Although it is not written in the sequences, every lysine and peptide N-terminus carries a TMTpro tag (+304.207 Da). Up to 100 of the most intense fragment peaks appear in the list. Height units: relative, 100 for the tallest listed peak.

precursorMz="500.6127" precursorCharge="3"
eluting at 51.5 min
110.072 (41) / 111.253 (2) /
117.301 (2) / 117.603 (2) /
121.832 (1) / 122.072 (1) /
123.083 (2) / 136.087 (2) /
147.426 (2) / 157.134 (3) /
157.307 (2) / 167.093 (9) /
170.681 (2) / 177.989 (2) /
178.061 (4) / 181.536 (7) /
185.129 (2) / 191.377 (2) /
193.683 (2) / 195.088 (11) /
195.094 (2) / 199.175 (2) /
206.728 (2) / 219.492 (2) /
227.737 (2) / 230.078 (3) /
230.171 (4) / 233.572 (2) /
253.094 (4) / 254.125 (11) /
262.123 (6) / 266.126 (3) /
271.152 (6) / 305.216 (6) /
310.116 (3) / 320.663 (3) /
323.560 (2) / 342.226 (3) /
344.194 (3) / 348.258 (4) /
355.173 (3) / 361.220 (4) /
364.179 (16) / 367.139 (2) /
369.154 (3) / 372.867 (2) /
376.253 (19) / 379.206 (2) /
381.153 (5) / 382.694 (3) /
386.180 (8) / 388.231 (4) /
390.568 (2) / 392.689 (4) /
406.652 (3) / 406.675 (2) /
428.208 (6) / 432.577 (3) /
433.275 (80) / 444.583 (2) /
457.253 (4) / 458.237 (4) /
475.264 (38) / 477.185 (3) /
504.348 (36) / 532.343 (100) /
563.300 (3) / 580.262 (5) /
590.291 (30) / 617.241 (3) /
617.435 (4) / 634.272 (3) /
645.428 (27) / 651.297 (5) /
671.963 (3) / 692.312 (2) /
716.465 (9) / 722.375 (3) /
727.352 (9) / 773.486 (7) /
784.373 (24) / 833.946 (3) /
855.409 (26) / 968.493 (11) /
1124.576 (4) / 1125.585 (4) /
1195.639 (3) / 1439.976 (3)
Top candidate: AGVLAGHDNRVS, 99%
Formula: C57[13C]7H107N19[15N]2O20; Mass error: -0.9 ppm; Share of listed intensity explained: 81%; Bonds covered: 9 of 11; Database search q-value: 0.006; Measured neutral mass: 1498.816 Da; Cleavage: one end was not made by the enzyme; Order not shown by the fragments: R10-S12
Peak identities: 361.220 [y3] | 475.264 [y4] | 590.291 [y5] | 727.352 [y6] | 364.179 [y6²⁺] | 784.373 [y7] | 392.689 [y7²⁺] | 855.409 [y8] | 428.208 [y8²⁺] | 968.493 [y9] | 1124.576 [y11] | 376.253 [b1] | 433.275 [b2] | 532.343 [b3] | 645.428 [b4] | 716.465 [b5] | 773.486 [b6] | 344.194 [y3-NH3] | 457.253 [y4-H2O] | 458.237 [y4-NH3] | 355.173 [y6-H2O²⁺] | 348.258 [a1] | 504.348 [a3] | 617.435 [a4] | 157.134 [int(LA-CO)] | 167.093 [int(GH-CO)] | 185.129 [int(LA)] | 195.088 [int(GH)] | 230.078 [int(DN)] | 253.094 [int(HD)] | 266.126 [int(AGH)] | 271.152 [int(NR)] | 310.116 [int(GHD)] | 367.139 [int(HDN)] | 381.153 [int(AGHD)] | 386.180 [int(DNR)] | 110.072 [H immonium] | 305.216 [cleaved tag] | 1125.585 [y11+i]

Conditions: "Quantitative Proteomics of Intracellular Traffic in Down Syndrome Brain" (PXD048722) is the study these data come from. Origin (species): Mus musculus. The sample: strain: Ts65Dn x B6C3F1 offspring; material: cerebral cortex synaptic fraction; extract: Triton-insoluble synaptic fraction. The proteins were cleaved with trypsin. Instrument used: Orbitrap Fusion.